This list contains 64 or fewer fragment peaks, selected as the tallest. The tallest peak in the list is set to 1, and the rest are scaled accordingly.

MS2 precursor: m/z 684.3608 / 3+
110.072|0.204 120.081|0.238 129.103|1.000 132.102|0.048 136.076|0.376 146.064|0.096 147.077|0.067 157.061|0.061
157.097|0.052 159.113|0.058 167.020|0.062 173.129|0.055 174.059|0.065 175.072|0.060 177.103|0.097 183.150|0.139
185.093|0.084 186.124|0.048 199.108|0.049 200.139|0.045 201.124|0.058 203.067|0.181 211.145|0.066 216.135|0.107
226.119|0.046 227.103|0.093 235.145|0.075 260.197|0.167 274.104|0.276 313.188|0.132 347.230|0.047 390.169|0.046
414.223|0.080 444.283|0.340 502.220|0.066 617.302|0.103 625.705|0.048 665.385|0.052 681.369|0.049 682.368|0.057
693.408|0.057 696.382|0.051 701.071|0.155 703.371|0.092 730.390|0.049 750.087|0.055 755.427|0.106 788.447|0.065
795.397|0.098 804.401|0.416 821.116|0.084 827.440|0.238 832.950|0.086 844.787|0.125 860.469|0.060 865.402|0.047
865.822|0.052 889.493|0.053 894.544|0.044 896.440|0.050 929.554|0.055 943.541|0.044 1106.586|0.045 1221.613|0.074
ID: SDALDKIRYESLTDPSKL [high, 99%]
Modified residues: none; Precursor mass error: +1.1 ppm; Matched intensity: 36%; Bonds covered: 9 of 17; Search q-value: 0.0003; Measured neutral mass: 2050.061 Da
Assignments: 132.102 = y1, 136.076 = imm. Y, 175.072 = a2, 203.067 = b2, 260.197 = y2, 274.104 = b3, 313.188 = internal PSK, 347.230 = y3, 444.283 = y4, 502.220 = b5, 755.427 = y7-H2O, 795.397 = b14-H2O^2, 804.401 = b14^2, 832.950 = y14^2, 860.469 = y8, 889.493 = y15^2, 896.440 = b16^2

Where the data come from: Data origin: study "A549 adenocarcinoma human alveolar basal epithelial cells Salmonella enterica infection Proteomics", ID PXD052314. Species listed for the study: Escherichia coli and Homo sapiens. Conditions of this sample: strain: A549; material: cells. Data were acquired on peptides that had not been treated with a protease. The peptide ions were fragmented by HCD; the mass spectrometer was Orbitrap Exploris 480.